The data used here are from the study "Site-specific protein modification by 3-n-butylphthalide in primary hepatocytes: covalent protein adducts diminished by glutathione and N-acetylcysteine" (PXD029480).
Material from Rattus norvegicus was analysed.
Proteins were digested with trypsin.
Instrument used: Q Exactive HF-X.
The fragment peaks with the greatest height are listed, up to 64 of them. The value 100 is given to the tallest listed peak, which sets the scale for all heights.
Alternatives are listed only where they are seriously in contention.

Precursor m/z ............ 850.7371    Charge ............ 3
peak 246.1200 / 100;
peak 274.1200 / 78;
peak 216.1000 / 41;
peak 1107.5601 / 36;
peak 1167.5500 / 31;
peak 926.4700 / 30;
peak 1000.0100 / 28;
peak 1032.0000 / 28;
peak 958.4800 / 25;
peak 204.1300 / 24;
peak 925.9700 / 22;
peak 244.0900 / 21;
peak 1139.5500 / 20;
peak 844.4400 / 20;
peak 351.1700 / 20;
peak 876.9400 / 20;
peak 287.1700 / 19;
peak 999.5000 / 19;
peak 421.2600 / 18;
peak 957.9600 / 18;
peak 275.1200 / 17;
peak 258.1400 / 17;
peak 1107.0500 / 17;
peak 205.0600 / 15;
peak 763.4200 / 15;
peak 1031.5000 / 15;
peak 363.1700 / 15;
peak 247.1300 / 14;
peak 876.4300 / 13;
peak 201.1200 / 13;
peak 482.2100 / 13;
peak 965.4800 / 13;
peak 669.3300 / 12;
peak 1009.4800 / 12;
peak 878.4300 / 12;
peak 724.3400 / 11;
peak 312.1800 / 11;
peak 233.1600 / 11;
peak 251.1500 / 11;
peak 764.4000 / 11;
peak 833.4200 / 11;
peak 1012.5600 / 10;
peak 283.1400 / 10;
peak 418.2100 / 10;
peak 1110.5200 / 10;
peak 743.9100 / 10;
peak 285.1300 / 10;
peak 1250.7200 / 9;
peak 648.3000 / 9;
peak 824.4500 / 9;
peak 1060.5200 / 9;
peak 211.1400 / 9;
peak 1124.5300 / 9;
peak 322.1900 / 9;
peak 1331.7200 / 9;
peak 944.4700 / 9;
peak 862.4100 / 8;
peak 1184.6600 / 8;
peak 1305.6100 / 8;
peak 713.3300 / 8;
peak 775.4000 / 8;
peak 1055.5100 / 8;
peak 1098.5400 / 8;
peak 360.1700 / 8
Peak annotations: 351.17 (y3+), 482.21 (y4+), 1124.53 (y10+), 669.33 (y12++), 775.40 (y14++), 876.43 (y16++), 957.96 (y17++), 1031.50 (y18++), 274.12 (b2+), 287.17 (y3-CH4SO+), 418.21 (y4-CH4SO+), 648.30 (y6-CH4SO+), 1009.48 (y9-H2O+), 844.44 (y16-CH4SO++), 925.97 (y17-CH4SO++), 999.50 (y18-CH4SO++), 246.12 (a2+), 926.47 (y17-CH4SO++ isotope), 1000.01 (y18-CH4SO++ isotope), 1032.00 (y18++ isotope)
Possible identities: {"SWSQFYSDVLGRPTTLTEMM[+15.9949]GK": 0.85}
Mods: oxidation on M20; Mass error: -1.4 ppm; Bond coverage: 9 of 21; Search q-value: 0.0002; Observed mass: 2549.189 Da